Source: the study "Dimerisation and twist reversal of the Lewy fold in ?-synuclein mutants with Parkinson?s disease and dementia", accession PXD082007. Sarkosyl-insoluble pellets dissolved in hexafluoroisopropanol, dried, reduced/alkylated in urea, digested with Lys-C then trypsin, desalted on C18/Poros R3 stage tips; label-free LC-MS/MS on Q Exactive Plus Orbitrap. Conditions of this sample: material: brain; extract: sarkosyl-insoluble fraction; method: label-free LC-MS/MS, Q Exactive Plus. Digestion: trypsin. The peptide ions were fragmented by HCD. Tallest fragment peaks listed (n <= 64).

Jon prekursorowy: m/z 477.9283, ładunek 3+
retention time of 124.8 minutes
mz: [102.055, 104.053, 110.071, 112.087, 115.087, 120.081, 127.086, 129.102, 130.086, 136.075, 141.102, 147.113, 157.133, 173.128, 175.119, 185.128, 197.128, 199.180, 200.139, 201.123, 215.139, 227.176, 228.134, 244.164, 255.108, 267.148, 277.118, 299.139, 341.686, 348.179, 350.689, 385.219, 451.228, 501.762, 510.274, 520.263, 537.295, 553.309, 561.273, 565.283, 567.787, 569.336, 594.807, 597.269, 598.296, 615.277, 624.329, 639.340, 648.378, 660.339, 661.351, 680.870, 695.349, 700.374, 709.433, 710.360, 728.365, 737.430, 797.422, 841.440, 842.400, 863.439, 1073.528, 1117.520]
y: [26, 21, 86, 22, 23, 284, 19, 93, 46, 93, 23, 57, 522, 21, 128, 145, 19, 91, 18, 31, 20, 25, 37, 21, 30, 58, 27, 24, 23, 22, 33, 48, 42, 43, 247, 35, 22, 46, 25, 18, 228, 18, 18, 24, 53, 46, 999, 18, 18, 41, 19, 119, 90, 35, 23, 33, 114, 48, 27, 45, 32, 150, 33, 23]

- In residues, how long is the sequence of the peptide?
  12 amino acid residues.

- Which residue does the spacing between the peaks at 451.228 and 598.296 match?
  The residue matching the gap of 147.068 is phenylalanine (F), residue mass 147.068.

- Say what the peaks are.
  102.06: Imm-E
112.09: Imm-R-NH3
120.08: Imm-F
157.13: a2
175.12: y1
185.13: b2
199.18: int(LI-CO)
227.18: int(LI)
277.12: int(FE)
348.18: y5++
385.22: int(IDR)
451.23: y3
501.76: y8-NH3++
510.27: y8++
567.79: y9++
569.34: b5
598.30: y4
624.33: y10++
648.38: b6-H2O
680.87: y11++
695.35: y5
709.43: a7
737.43: b7
863.44: y7

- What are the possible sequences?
  #1 ALIDRPAPFFER (0.99)